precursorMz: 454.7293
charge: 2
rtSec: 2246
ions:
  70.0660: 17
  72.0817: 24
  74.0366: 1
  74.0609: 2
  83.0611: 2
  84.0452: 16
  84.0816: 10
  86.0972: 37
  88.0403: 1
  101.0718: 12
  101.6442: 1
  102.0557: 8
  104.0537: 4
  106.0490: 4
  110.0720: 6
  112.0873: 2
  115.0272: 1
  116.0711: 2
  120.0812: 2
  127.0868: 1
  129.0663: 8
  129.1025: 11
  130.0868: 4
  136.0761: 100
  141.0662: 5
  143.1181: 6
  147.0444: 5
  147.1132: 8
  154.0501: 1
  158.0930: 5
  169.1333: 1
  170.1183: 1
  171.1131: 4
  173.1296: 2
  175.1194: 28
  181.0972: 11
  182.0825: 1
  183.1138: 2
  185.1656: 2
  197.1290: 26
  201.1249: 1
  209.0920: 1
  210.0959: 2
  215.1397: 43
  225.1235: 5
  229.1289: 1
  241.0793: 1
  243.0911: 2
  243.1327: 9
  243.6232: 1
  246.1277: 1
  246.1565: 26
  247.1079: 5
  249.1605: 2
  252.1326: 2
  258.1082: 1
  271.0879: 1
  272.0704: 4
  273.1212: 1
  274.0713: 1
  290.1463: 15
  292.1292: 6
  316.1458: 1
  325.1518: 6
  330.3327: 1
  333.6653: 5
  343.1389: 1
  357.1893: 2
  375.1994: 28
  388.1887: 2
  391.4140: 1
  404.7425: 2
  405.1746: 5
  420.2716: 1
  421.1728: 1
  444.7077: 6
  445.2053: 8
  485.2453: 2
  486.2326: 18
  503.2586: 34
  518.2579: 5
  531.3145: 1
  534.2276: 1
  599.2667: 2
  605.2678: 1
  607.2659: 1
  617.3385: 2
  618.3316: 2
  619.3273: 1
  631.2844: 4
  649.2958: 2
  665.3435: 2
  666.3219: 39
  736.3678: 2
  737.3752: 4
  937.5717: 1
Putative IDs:
* ELYQEAR | almost certain
Mods: none; Precursor mass error: +4.5 ppm; Explained intensity: 62%; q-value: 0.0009; Source protein: Metaxin-1 (Mtx1, P47802); Protein's organism: Mus musculus; Neutral mass: 907.444 Da; Stretches of unproven order: E1-L2
Annotation: 136.0761 = immonium Y, 215.1397 = a2, 666.3219 = y5, 86.0972 = immonium L/I, 503.2586 = y4, 175.1194 = y1, 375.1994 = y3, 246.1565 = y2, 486.2326 = y4-NH3, 84.0452 = immonium E-H2O, 101.0718 = immonium Q, 243.1327 = b2, 102.0557 = a1, 292.1292 = internal YQ, 325.1518 = y5-NH3++, 225.1235 = b2-H2O, 333.6653 = y5++, 158.0930 = y1-NH3, 357.1893 = y3-H2O, 112.0873 = immonium R-NH3, 485.2453 = y4-H2O, 649.2958 = y5-NH3, 252.1326 = y4++, 388.1887 = b3-H2O, 229.1289 = y2-NH3, 421.1728 = internal YQE, 258.1082 = internal QE

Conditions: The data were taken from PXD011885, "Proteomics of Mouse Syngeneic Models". Material from Mus musculus was analysed. Sample conditions: strain: F9; tumor type: teratocarcinoma; extract: membrane-enriched fraction. Peptides were produced with trypsin as the protease. The measurements used Q Exactive as the mass spectrometer and HCD for fragmentation.